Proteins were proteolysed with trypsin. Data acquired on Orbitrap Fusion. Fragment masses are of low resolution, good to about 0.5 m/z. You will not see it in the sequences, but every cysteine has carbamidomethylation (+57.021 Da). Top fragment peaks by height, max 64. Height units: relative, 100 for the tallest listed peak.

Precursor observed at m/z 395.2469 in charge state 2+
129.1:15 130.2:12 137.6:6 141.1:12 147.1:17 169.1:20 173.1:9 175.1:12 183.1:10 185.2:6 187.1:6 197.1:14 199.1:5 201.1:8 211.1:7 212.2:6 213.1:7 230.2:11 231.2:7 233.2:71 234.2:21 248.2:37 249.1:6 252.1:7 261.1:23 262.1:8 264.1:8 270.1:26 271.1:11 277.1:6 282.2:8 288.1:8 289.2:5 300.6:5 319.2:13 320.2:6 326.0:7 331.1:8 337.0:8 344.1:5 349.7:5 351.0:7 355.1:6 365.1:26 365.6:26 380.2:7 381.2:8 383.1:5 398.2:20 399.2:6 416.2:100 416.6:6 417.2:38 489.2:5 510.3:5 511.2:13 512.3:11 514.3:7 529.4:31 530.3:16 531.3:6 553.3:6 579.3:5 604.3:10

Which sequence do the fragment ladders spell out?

The precursor is at m/z 395.2469, its charge is 2+, and its neutral mass is 788.479 Da.

For the y series, read from the C-terminus and start from water plus a proton (19.018):
y1 147.1: +128.1 = K/Q
y2 248.2: +101.1 = T
y3 319.2: +71.0 = A
y4 416.2: +97.0 = P
y5 529.4: +113.2 = L/I
Taking the last y ion from MH+ leaves 260.1 = maybe E + M, or F + L/I, or L/I + M(+15.99), or P + Y; order not shown

Partial sequence: {260.1}LPAT(K/Q). L = Leu or Ile.

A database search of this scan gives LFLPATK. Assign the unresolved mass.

260.1: LF, 260.152 by calculation
Whole peptide: calculated 788.480 Da, measured 788.479.

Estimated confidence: near certain, 99%
What each peak is: 147.1 y1 +K, 248.2 y2 +T, 319.2 y3 +A, 416.2 y4 +P, 529.4 y5 +L, 261.1 b2 +LF, 129.1 y1-18, 230.2 y2-18, 398.2 y4-18, 233.2 a2